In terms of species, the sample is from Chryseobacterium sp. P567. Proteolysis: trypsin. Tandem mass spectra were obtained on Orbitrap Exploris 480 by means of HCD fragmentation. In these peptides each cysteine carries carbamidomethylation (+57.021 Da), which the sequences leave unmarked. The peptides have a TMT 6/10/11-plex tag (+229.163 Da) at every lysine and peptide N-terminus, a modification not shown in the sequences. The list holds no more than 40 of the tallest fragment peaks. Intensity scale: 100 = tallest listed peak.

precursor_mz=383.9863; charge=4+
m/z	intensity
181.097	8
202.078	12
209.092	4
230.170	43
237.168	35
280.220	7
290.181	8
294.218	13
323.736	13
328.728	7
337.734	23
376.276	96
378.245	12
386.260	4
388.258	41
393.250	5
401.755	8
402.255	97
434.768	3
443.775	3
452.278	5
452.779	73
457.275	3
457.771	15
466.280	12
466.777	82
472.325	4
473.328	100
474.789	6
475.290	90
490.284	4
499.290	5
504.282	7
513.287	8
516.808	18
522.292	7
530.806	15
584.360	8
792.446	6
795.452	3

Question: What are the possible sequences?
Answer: KSEEQPK (0.99)

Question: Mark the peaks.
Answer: 376.276: y1; 473.328: y2; 237.168: y2^2; 294.218: b1^2; 337.734: b2^2; 402.255: b3^2; 466.777: b4^2; 530.806: b5^2; 584.360: y3-17; 328.728: b2-18^2; 393.250: b3-18^2; 457.771: b4-18^2; 522.292: b5-17^2; 230.170: whole tag

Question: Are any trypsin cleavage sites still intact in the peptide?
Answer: The number of missed sites is 1: after K1.

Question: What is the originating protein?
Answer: Dihydrolipoamide acetyltransferase component of pyruvate dehydrogenase complex (EG352_01970, A0AAD0YTG7, Chryseobacterium indologenes), residues 101 to 107; it is shared, with other genes numbering 1.

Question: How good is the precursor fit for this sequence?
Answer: The theoretical value, m/z 383.9867, yields a relative error of -1.1 ppm.